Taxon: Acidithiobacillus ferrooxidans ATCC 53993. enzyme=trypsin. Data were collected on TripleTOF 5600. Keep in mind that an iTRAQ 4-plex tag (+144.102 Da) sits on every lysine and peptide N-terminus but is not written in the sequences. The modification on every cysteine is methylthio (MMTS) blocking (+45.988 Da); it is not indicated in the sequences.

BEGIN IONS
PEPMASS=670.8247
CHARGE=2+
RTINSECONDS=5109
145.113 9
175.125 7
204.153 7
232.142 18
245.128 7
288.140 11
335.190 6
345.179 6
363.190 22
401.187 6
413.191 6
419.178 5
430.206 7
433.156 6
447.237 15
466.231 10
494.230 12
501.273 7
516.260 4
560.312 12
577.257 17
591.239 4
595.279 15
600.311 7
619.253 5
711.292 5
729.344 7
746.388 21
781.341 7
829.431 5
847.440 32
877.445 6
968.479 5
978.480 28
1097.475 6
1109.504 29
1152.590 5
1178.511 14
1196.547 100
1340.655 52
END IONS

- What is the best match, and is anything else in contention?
  SMMTWIGQSR
ID confidence: high
Alternative assignments: none

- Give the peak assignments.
  b1 at 232.142, y2-NH3 at 245.128, a2 at 335.190, y4-NH3 at 430.206, y4 at 447.237, a3 at 466.231, b3 at 494.230, y5 at 560.312, b4-H2O at 577.257, b4 at 595.279, y6 at 746.388, b5 at 781.341, y7-H2O at 829.431, y7 at 847.440, y8 at 978.480, y9 at 1109.504, p at 1340.655

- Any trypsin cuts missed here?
  None present.